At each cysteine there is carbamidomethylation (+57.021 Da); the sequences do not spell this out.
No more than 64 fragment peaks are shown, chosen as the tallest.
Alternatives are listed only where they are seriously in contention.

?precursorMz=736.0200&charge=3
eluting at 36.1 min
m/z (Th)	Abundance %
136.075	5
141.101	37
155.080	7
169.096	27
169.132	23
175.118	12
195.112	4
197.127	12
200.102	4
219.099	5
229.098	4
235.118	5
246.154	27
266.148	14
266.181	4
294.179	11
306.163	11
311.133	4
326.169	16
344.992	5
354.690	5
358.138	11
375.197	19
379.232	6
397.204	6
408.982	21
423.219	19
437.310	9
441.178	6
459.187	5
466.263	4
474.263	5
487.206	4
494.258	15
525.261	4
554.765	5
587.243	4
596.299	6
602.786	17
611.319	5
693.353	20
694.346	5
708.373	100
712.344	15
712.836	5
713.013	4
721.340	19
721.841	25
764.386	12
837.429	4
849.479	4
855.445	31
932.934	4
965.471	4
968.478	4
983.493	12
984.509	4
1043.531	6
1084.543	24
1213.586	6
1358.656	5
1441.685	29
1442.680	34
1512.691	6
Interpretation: APPVEAGAAPMETQFPHVEAR picked at isotope +1, probability 90%
Modified residues: none; Molecular formula: C97H149N27O30S; Theoretical neutral mass: 2204.0684 Da; Matched intensity: 82%; Bond coverage: 15 of 20; Protein match: Testis-expressed protein 13A (TEX13A, Q9BXU3); Protein's organism: Homo sapiens; Precursor neutral mass: 2205.038 Da (M+1 peak); Stretches of unproven order: A1-P2, V4-E5, A6-A8, P10-M11
Annotated peaks: 708.373 [y6], 141.101 [a2], 1442.680 [y12+i], 855.445 [y7], 1441.685 [y12], 246.154 [y2], 169.096 [b2], 721.841 [y12^2+i], 1084.543 [y9], 169.132 [internal PV-CO], 693.353 [b8], 375.197 [y3], 721.340 [y12^2], 423.219 [internal PPVE], 326.169 [internal PVE], 494.258 [b5], 712.344 [y12-H2O^2], 266.148 [b3], 764.386 [b9], 983.493 [y8], 175.118 [y1], 197.127 [internal PV], 358.138 [internal PME], 306.163 [y5^2], 294.179 [internal PPV], 397.204 [internal PVEA], 1213.586 [y10], 712.836 [y12-NH3^2], 235.118 [internal PH], 354.690 [y6^2], 459.187 [internal PMET], 474.263 [y4], 611.319 [y5], 200.102 [internal AGA], 229.098 [internal PM], 525.261 [internal PVEAGA], 195.112 [internal PP], 587.243 [internal PMETQ], 466.263 [a5], 837.429 [y7-H2O]

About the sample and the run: The sample derives from Homo sapiens. Which fragmentation method? HCD.